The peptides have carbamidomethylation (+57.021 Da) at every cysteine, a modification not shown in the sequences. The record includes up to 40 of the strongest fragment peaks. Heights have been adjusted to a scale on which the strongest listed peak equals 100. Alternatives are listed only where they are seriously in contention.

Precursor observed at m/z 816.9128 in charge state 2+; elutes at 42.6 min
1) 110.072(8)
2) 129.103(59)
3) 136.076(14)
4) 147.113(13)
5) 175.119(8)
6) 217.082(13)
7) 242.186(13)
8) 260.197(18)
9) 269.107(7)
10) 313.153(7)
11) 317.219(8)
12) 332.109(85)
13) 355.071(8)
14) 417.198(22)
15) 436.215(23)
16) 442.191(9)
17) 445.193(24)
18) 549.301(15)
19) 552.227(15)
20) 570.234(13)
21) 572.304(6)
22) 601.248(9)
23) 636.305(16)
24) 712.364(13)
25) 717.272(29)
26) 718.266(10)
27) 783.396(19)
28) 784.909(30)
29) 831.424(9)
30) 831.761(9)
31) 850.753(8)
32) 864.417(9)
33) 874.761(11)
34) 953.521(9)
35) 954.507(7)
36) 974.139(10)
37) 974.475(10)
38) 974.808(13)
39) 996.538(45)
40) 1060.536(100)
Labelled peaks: 1060.54 (y10) | 332.11 (b3) | 129.10 (y1-H2O) | 996.54 (y10-CH4SO) | 784.91 (prec-CH4SO^2) | 445.19 (b4) | 417.20 (a4) | 260.20 (y2) | 636.31 (y6) | 147.11 (y1) | 242.19 (y2-H2O) | 217.08 (b2) | 864.42 (y8) | 317.22 (y3) | 572.30 (y6-CH4SO)
Interpretation: SEDLKPVIDGM[+15.9949]DGIK, 0.99
Modifications: oxidation on M11; Chemical formula: C69H117N17O26S; Bonds covered: 9 of 14; Protein: Protein kinase C zeta type (PRKCZ, Q05513); Protein positions: 228-242; Neutral mass: 1631.811 Da; Order not shown by the fragments: S1-E2, P6-V7, I8-D9, G10-D12

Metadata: Sample origin: Homo sapiens. Precursor fragmentation: HCD.